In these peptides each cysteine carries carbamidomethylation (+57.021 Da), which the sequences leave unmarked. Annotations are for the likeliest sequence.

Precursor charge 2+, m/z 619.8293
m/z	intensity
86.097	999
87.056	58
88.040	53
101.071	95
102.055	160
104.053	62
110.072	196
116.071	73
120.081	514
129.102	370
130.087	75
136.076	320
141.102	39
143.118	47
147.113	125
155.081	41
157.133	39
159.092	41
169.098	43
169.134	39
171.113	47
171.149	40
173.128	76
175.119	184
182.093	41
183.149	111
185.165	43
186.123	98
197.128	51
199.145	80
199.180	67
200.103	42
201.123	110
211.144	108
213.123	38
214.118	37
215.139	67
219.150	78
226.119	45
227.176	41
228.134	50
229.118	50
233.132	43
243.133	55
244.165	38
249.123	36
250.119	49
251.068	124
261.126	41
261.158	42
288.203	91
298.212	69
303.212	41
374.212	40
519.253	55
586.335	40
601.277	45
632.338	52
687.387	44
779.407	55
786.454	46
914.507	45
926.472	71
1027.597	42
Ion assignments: 175.119 is y1, 519.253 is y5, 632.338 is y6, 779.407 is y7, 926.472 is y8, 200.103 is b2, 182.093 is b2-18, 101.071 is a1, 86.097 is Imm-L/I, 88.040 is Imm-D, 120.081 is Imm-F
Matches:
- QAIFFIGDATR (very strong, 99%)
Elemental formula: C57H87N15O16
Share of listed intensity explained: 36%
Bond coverage: 6 of 10

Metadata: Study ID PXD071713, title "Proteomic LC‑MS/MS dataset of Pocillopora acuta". Species: Pocillopora acuta. The sample: material: whole larvae (pool of 10); time: planula larva. The peptides come from proteins digested with trypsin. Instrument: Q Exactive HF, HCD.